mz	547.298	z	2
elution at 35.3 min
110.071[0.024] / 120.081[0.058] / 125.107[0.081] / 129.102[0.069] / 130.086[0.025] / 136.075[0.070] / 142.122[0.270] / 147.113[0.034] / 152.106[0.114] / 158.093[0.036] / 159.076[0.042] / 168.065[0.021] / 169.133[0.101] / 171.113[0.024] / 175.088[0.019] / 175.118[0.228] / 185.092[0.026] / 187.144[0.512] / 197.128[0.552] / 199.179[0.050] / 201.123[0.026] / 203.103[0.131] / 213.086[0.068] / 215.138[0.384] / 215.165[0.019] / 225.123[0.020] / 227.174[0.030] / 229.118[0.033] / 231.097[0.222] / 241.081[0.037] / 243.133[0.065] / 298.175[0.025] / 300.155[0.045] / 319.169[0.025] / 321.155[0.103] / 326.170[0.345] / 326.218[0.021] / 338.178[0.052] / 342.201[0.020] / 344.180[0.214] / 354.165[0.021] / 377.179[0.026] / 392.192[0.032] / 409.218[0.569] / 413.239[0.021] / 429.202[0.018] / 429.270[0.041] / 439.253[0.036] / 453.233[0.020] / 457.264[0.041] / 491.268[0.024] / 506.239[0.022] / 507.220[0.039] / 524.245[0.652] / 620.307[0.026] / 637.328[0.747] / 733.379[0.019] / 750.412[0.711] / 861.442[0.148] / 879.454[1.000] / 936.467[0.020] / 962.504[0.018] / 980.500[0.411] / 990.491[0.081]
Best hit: LTELIDAYR (prob. 99%)
Modified residues: none
Explained intensity: 86%
Backbone bonds with an ion: 8 of 8
Assignments:
* 879.454 = y7
* 637.328 = y5
* 750.412 = y6
* 524.245 = y4
* 409.218 = y3
* 197.128 = b2-H2O
* 187.144 = a2
* 980.500 = y8
* 215.138 = b2
* 326.170 = b3-H2O
* 175.118 = y1
* 231.097 = internal-TE
* 344.180 = b3
* 861.442 = y7-H2O
* 203.103 = internal-TE-CO
* 321.155 = y2-NH3
* 136.075 = immonium Y
* 213.086 = internal-TE-H2O
* 243.133 = internal-EL
* 338.178 = y2
* 199.179 = internal-LI-CO
* 300.155 = internal-IDA
* 457.264 = b4
* 429.270 = a4
* 507.220 = y4-NH3
* 439.253 = b4-H2O
* 158.093 = y1-NH3
* 229.118 = internal-ID
* 392.192 = y3-NH3
* 227.174 = internal-LI
* 620.307 = y5-NH3
* 201.123 = internal-ID-CO
* 319.169 = y5++
* 506.239 = y4-H2O
* 413.239 = internal-LIDA
* 342.201 = internal-LID
* 225.123 = internal-EL-H2O
* 733.379 = y6-NH3

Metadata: Protease used: trypsin. Fragmentation: HCD; instrument: Orbitrap Exploris 480.